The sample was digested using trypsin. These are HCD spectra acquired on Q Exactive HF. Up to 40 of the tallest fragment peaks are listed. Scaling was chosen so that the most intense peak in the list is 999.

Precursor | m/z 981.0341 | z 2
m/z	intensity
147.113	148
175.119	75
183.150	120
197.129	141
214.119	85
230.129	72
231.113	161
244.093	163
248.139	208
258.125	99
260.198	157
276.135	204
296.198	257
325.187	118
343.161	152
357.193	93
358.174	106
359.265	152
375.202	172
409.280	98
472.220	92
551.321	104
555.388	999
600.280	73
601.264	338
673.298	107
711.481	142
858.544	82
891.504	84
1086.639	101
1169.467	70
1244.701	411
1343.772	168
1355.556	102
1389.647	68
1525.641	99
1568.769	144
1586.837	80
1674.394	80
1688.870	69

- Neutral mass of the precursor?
  1960.054 Da, found by subtracting 1.00728 from the m/z and multiplying the difference by 2.

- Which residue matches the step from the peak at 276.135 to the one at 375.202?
  The gap amounts to 99.067; the matching residue is valine (V) at residue mass 99.068.

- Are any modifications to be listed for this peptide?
  No, there is none to report.

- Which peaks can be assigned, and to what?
  147.113 = y1 +K | 260.198 = y2 +I | 359.265 = y3 +V | 555.388 = y5 +PV | 711.481 = y7 +GV | 858.544 = y8 +F | 1086.639 = y10 +NN | 1244.701 = y12 +GT | 1343.772 = y13 +V | 276.135 = b2 +QF | 375.202 = b3 +V | 258.125 = b2-H2O | 357.193 = b3-H2O | 358.174 = b3-NH3 | 472.220 = b4-NH3 | 600.280 = b5-H2O | 601.264 = b5-NH3 | 1389.647 = b13-NH3 | 248.139 = a2 | 197.129 = internal-VP | 214.119 = internal-VN | 244.093 = internal-NE | 296.198 = internal-VPV | 343.161 = internal-VNE | 409.280 = internal-PVVI

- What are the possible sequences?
    QFVNEVGTNNFGVPVVIK, 99%

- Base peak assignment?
  mz=555.388; ion=y5; description=the last 5 residues (PVVIK), charge 1+

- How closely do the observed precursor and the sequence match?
  The calculated m/z equals 981.0282; accordingly, the error equals +6.0 ppm.

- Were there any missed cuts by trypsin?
  None.

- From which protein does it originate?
  Large ribosomal subunit protein uL3m (mRpL3, Q8MRV7), residues 60 to 77.